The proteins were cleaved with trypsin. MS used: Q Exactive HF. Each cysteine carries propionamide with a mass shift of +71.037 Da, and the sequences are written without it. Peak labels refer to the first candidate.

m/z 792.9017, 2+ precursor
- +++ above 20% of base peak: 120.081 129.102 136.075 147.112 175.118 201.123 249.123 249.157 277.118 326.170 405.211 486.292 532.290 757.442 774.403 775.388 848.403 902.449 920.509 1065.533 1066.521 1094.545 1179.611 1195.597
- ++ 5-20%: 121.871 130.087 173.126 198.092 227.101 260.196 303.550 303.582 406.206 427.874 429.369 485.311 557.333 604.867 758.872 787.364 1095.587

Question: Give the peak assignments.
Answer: 120.081 is immonium F, 129.102 is y1-H2O, 130.087 is y1-NH3, 136.075 is immonium Y, 147.112 is y1, 201.123 is int(SL), 227.101 is int(PQ[Deamidated]), 249.123 is a2, 260.196 is y2, 277.118 is b2, 486.292 is y4, 557.333 is y5, 757.442 is y7, 920.509 is y8, 1094.545 is y9, 1195.597 is y10

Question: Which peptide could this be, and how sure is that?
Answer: FELTCYSLAPQ[Deamidated]IK [confident, 98%]

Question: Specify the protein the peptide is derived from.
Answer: Argininosuccinate synthase (ASS1, P14568), residues 128 to 140.

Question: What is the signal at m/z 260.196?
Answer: That's y2 at m/z 260.196, in other words the last 2 residues (IK), charge 1+.

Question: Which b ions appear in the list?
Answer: b2.